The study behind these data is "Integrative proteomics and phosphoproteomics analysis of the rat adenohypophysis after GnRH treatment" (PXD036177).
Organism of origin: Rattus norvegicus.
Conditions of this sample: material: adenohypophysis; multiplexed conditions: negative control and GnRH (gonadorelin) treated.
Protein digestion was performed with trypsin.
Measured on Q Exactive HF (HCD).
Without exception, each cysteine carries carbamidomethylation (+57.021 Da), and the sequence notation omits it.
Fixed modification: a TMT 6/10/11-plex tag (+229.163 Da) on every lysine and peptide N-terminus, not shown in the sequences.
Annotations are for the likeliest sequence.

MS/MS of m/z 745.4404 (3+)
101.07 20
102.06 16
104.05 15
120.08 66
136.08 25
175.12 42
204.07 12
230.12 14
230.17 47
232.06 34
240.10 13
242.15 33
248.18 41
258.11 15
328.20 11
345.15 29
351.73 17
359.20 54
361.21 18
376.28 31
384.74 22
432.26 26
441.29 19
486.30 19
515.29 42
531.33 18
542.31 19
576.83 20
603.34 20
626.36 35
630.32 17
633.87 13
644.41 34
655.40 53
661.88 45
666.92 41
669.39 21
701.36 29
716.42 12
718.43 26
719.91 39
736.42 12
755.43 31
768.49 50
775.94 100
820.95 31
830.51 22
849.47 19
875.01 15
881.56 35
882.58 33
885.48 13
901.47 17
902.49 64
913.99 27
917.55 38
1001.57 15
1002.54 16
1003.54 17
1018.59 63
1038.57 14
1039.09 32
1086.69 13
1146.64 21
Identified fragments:
y1	175.12
y4	486.30
y8	1086.69
y10^2	666.92
b1	361.21
b3	603.34
b4	716.42
b6	902.49
b7	1001.57
b12^2	875.01
immonium E	102.06
immonium M	104.05
immonium F	120.08
cleaved tag	230.17
Top hit: MIELADVFSGVKPLTR 99%
Formula: C96[13C]8H174N22[15N]2O27S
Error: +3.7 ppm
Bond coverage: 8 of 15
Precursor neutral mass: 2233.299 Da